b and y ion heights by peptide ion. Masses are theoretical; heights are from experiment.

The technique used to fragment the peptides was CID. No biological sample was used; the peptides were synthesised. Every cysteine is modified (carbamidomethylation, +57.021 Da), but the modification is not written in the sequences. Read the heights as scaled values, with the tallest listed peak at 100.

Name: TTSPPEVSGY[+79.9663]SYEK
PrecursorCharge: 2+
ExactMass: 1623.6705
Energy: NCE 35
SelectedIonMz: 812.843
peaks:
MZ=613.283 | y=1 | assignment=b6+
MZ=619.753 | y=3 | assignment=y10++
MZ=668.279 | y=100 | assignment=y11++
MZ=712.351 | y=38 | assignment=b7+
MZ=769.280 | y=1 | assignment=y5+
MZ=799.383 | y=1 | assignment=b8+
MZ=826.302 | y=4 | assignment=y6+
MZ=913.334 | y=12 | assignment=y7+
MZ=1012.402 | y=4 | assignment=y8+
MZ=1141.445 | y=1 | assignment=y9+
MZ=1238.498 | y=5 | assignment=y10+
MZ=1335.550 | y=4 | assignment=y11+
MZ=1422.583 | y=1 | assignment=y12+

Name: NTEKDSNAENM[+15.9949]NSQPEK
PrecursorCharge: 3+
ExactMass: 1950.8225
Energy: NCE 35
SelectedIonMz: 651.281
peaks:
MZ=216.098 | y=3 | assignment=b2+
MZ=276.155 | y=2 | assignment=y2+
MZ=345.140 | y=2 | assignment=b3+
MZ=373.208 | y=100 | assignment=y3+
MZ=425.192 | y=2 | assignment=y7++
MZ=430.691 | y=2 | assignment=b8++
MZ=473.235 | y=3 | assignment=b4+
MZ=482.214 | y=20 | assignment=y8++
MZ=495.212 | y=7 | assignment=b9++
MZ=501.267 | y=6 | assignment=y4+
MZ=546.735 | y=7 | assignment=y9++
MZ=552.234 | y=2 | assignment=b10++
MZ=582.253 | y=10 | assignment=y10++
MZ=588.299 | y=13 | assignment=y5+
MZ=625.751 | y=16 | assignment=b11++
MZ=639.275 | y=13 | assignment=y11++
MZ=675.294 | y=5 | assignment=b6+
MZ=682.791 | y=7 | assignment=y12++
MZ=702.342 | y=10 | assignment=y6+
MZ=726.289 | y=11 | assignment=b13++
MZ=740.304 | y=3 | assignment=y13++
MZ=789.337 | y=5 | assignment=b7+
MZ=790.318 | y=82 | assignment=b14++
MZ=804.352 | y=1 | assignment=y14++
MZ=838.844 | y=5 | assignment=b15++
MZ=849.377 | y=2 | assignment=y7+
MZ=860.374 | y=8 | assignment=b8+
MZ=868.873 | y=8 | assignment=y15++
MZ=903.366 | y=15 | assignment=b16++
MZ=963.420 | y=8 | assignment=y8+
MZ=989.417 | y=7 | assignment=b9+

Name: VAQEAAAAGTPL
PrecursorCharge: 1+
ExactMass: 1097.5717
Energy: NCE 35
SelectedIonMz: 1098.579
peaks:
MZ=570.288 | y=2 | assignment=b6+
MZ=641.325 | y=7 | assignment=b7+
MZ=671.372 | y=3 | assignment=y8+
MZ=712.362 | y=26 | assignment=b8+
MZ=769.384 | y=10 | assignment=b9+
MZ=870.432 | y=100 | assignment=b10+

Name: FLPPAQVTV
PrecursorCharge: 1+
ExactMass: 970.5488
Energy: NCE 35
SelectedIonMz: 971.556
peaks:
MZ=654.361 | y=3 | assignment=b6+
MZ=711.404 | y=100 | assignment=y7+
MZ=753.429 | y=18 | assignment=b7+
MZ=854.477 | y=7 | assignment=b8+

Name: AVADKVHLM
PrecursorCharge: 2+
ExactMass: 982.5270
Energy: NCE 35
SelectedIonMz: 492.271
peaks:
MZ=150.058 | y=4 | assignment=y1+
MZ=171.113 | y=29 | assignment=b2+
MZ=242.150 | y=7 | assignment=b3+
MZ=243.140 | y=1 | assignment=b5++
MZ=263.142 | y=21 | assignment=y2+
MZ=314.186 | y=4 | assignment=y5++
MZ=357.177 | y=10 | assignment=b4+
MZ=361.203 | y=29 | assignment=b7++
MZ=371.699 | y=4 | assignment=y6++
MZ=400.201 | y=16 | assignment=y3+
MZ=407.218 | y=96 | assignment=y7++
MZ=417.745 | y=57 | assignment=b8++
MZ=456.752 | y=28 | assignment=y8++
MZ=485.272 | y=2 | assignment=b5+
MZ=499.270 | y=4 | assignment=y4+
MZ=584.340 | y=9 | assignment=b6+
MZ=627.365 | y=17 | assignment=y5+
MZ=721.399 | y=45 | assignment=b7+
MZ=742.392 | y=23 | assignment=y6+
MZ=813.429 | y=100 | assignment=y7+
MZ=834.483 | y=4 | assignment=b8+

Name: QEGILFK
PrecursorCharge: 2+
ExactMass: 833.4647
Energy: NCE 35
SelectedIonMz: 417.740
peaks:
MZ=147.113 | y=4 | assignment=y1+
MZ=258.108 | y=4 | assignment=b2+
MZ=294.181 | y=26 | assignment=y2+
MZ=407.265 | y=100 | assignment=y3+
MZ=520.349 | y=1 | assignment=y4+
MZ=577.371 | y=20 | assignment=y5+
MZ=688.366 | y=2 | assignment=b6+
MZ=706.413 | y=1 | assignment=y6+

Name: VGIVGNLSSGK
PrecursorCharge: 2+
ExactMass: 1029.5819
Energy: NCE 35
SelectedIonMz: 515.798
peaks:
MZ=204.134 | y=1 | assignment=y2+
MZ=270.181 | y=30 | assignment=b3+
MZ=291.166 | y=7 | assignment=y3+
MZ=369.250 | y=19 | assignment=b4+
MZ=378.198 | y=11 | assignment=y4+
MZ=381.211 | y=2 | assignment=y8++
MZ=426.271 | y=3 | assignment=b5+
MZ=437.753 | y=23 | assignment=y9++
MZ=466.264 | y=2 | assignment=y10++
MZ=491.282 | y=4 | assignment=y5+
MZ=605.325 | y=10 | assignment=y6+
MZ=653.398 | y=2 | assignment=b7+
MZ=662.347 | y=100 | assignment=y7+
MZ=740.430 | y=2 | assignment=b8+
MZ=761.415 | y=72 | assignment=y8+
MZ=874.499 | y=6 | assignment=y9+
MZ=931.521 | y=9 | assignment=y10+

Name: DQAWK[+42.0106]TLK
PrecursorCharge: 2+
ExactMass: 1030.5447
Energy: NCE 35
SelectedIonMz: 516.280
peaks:
MZ=147.113 | y=1 | assignment=y1+
MZ=244.093 | y=43 | assignment=b2+
MZ=260.197 | y=3 | assignment=y2+
MZ=315.130 | y=22 | assignment=b3+
MZ=361.245 | y=13 | assignment=y3+
MZ=458.766 | y=3 | assignment=y7++
MZ=501.209 | y=12 | assignment=b4+
MZ=531.350 | y=25 | assignment=y4+
MZ=671.315 | y=7 | assignment=b5+
MZ=717.429 | y=52 | assignment=y5+
MZ=772.362 | y=3 | assignment=b6+
MZ=788.466 | y=100 | assignment=y6+
MZ=885.446 | y=8 | assignment=b7+

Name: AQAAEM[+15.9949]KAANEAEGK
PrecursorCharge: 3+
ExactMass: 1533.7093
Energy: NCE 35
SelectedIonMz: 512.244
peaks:
MZ=200.103 | y=9 | assignment=b2+
MZ=204.134 | y=1 | assignment=y2+
MZ=271.140 | y=4 | assignment=b3+
MZ=404.214 | y=2 | assignment=y4+
MZ=409.197 | y=2 | assignment=b8++
MZ=444.716 | y=2 | assignment=b9++
MZ=501.737 | y=1 | assignment=b10++
MZ=532.756 | y=2 | assignment=y10++
MZ=533.257 | y=2 | assignment=y5+
MZ=566.259 | y=1 | assignment=b11++
MZ=597.277 | y=4 | assignment=y11++
MZ=618.255 | y=2 | assignment=b6+
MZ=632.796 | y=12 | assignment=y12++
MZ=647.299 | y=3 | assignment=y6+
MZ=666.298 | y=2 | assignment=b13++
MZ=668.314 | y=100 | assignment=y13++
MZ=718.337 | y=2 | assignment=y7+

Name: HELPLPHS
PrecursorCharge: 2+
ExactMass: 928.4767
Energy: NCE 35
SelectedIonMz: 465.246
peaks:
MZ=239.126 | y=6 | assignment=b4++
MZ=243.109 | y=8 | assignment=y2+
MZ=267.109 | y=44 | assignment=b2+
MZ=340.162 | y=38 | assignment=y3+
MZ=344.195 | y=5 | assignment=b6++
MZ=380.193 | y=25 | assignment=b3+
MZ=412.724 | y=100 | assignment=b7++
MZ=453.246 | y=2 | assignment=y4+
MZ=477.246 | y=2 | assignment=b4+
MZ=550.298 | y=35 | assignment=y5+
MZ=590.330 | y=54 | assignment=b5+
MZ=663.382 | y=49 | assignment=y6+
MZ=687.382 | y=25 | assignment=b6+
MZ=792.425 | y=12 | assignment=y7+

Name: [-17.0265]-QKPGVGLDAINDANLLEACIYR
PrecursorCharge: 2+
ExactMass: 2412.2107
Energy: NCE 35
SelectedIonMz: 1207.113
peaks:
MZ=394.208 | y=1 | assignment=b4+
MZ=451.266 | y=4 | assignment=y3+
MZ=493.277 | y=15 | assignment=b5+
MZ=550.298 | y=2 | assignment=b6+
MZ=611.297 | y=15 | assignment=y4+
MZ=663.382 | y=10 | assignment=b7+
MZ=682.334 | y=41 | assignment=y5+
MZ=745.386 | y=1 | assignment=b15++
MZ=778.409 | y=46 | assignment=b8+
MZ=811.377 | y=40 | assignment=y6+
MZ=849.446 | y=8 | assignment=b9+
MZ=924.461 | y=35 | assignment=y7+
MZ=962.531 | y=17 | assignment=b10+
MZ=1010.512 | y=1 | assignment=y18++
MZ=1037.545 | y=20 | assignment=y8+
MZ=1038.525 | y=13 | assignment=b20++
MZ=1076.573 | y=9 | assignment=b11+
MZ=1151.588 | y=25 | assignment=y9+
MZ=1191.600 | y=20 | assignment=b12+
MZ=1222.625 | y=100 | assignment=y10+
MZ=1262.638 | y=4 | assignment=b13+
MZ=1337.652 | y=26 | assignment=y11+
MZ=1376.680 | y=6 | assignment=b14+
MZ=1451.695 | y=72 | assignment=y12+
MZ=1489.765 | y=5 | assignment=b15+
MZ=1564.779 | y=25 | assignment=y13+
MZ=1602.849 | y=5 | assignment=b16+
MZ=1635.816 | y=74 | assignment=y14+
MZ=1731.891 | y=6 | assignment=b17+
MZ=1750.843 | y=22 | assignment=y15+
MZ=1802.928 | y=2 | assignment=b18+
MZ=1863.927 | y=4 | assignment=y16+
MZ=1920.948 | y=19 | assignment=y17+